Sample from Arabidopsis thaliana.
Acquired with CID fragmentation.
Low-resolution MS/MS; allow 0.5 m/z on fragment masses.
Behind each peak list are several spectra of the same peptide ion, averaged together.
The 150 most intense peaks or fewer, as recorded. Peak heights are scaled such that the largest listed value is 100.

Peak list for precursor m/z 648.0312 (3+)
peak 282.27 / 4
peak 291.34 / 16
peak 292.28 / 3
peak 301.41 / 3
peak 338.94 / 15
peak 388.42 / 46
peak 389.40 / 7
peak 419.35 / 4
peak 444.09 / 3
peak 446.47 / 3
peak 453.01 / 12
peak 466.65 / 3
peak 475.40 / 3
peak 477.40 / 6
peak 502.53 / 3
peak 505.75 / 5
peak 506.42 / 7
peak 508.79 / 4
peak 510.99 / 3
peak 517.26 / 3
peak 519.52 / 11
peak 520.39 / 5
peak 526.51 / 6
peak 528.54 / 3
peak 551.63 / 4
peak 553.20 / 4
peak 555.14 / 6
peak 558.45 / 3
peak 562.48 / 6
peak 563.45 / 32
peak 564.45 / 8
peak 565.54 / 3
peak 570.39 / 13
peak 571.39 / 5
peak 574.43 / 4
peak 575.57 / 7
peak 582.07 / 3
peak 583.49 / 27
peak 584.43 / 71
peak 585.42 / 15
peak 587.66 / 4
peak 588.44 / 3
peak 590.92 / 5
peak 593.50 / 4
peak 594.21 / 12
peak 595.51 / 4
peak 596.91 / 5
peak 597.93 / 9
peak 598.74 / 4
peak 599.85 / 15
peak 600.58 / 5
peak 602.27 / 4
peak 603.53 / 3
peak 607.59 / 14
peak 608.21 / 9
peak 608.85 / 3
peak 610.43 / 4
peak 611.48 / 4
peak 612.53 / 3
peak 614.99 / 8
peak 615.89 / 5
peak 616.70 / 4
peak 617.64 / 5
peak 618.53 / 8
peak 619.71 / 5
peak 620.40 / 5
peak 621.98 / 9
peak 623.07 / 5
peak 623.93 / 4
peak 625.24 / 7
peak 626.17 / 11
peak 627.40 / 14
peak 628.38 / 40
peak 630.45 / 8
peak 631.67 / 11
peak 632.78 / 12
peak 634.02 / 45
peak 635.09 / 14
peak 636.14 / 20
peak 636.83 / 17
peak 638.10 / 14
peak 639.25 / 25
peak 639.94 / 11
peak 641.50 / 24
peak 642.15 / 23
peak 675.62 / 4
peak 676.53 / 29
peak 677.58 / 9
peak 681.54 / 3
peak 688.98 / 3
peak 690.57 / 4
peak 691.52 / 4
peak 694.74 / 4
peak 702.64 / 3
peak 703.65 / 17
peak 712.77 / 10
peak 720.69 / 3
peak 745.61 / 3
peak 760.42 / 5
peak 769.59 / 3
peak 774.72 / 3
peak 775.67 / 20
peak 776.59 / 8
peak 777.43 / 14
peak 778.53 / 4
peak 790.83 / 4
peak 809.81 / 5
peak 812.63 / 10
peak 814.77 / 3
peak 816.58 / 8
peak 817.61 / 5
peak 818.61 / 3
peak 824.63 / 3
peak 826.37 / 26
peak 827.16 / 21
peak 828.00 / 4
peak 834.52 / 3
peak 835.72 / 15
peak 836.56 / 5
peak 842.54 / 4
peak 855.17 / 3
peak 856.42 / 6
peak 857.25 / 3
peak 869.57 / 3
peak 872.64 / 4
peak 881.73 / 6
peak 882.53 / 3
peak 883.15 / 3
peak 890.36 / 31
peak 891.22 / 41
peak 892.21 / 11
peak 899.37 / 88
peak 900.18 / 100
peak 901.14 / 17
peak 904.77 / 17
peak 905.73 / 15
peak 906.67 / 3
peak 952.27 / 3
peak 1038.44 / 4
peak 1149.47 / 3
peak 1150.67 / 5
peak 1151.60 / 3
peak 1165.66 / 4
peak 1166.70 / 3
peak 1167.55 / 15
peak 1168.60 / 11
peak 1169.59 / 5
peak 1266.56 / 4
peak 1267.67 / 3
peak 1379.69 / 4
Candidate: (itraq4)-SMREEGGFEVIK(itraq4)K(itraq4)
ID confidence: 99%
Lower-ranked matches: none in contention
PTMs: an iTRAQ 4-plex tag on the N-terminus, an iTRAQ 4-plex tag on K12 and an iTRAQ 4-plex tag on K13; Formula: C77[13C]9H144N21[15N]3O24S; Matched intensity: 36%; Bond coverage: 9 of 12
Fragment matches: 584.43 (b9^2+); 388.42 (y4^2+); 634.02 (b10^2+); 891.22 (b7); 563.45 (y2); 676.53 (y3); 583.49 (y8^2+); 826.37 (b12^2+); 642.15 (prec-H2O^3+); 775.67 (y4); 703.65 (y10-H2O^2+); 904.77 (y5); 291.34 (y1); 1167.55 (b9); 338.94 (y3^2+); 777.43 (b5); 453.01 (y5^2+); 892.21 (b7 M+1); 1168.60 (b9 M+1); 712.77 (y10^2+); 677.58 (y3 M+1); 776.59 (y4 M+1); 564.45 (y2 M+1); 778.53 (b5 M+1); 1266.56 (b10); 1165.66 (y8); 1379.69 (b11); 1038.44 (b8); 1166.70 (y8 M+1); 1267.67 (b10 M+1); 834.52 (b6)